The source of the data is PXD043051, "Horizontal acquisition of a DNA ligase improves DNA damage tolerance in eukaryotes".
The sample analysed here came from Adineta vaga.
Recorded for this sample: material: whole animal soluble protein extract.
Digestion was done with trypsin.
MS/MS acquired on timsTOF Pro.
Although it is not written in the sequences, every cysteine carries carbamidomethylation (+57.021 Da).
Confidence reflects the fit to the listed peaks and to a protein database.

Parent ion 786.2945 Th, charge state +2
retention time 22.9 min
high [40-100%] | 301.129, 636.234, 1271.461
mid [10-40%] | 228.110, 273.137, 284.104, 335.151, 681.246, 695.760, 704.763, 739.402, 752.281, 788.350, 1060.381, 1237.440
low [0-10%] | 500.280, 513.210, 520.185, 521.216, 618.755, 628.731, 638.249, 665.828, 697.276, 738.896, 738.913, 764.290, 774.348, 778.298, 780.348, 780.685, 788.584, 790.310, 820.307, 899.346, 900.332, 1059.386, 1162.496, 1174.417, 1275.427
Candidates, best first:
1) YHPDCFACADCR: 0.99
Mods: only the fixed ones
Chemical formula: C64H90N20O21S3
Bonds covered: 9 of 11
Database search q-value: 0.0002
Fragment assignments:
mz,ion
1271.46,y10
301.13,b2
636.23,y10++
704.76,y11++
335.15,y2
681.25,y5
1237.44,b10
695.76,y11-H2O++
752.28,y6
1060.38,y8 iso1
273.14,a2
1059.39,y8
1174.42,y9
899.35,y7
520.19,int(PDCF)
521.22,y4
820.31,b6
513.21,b4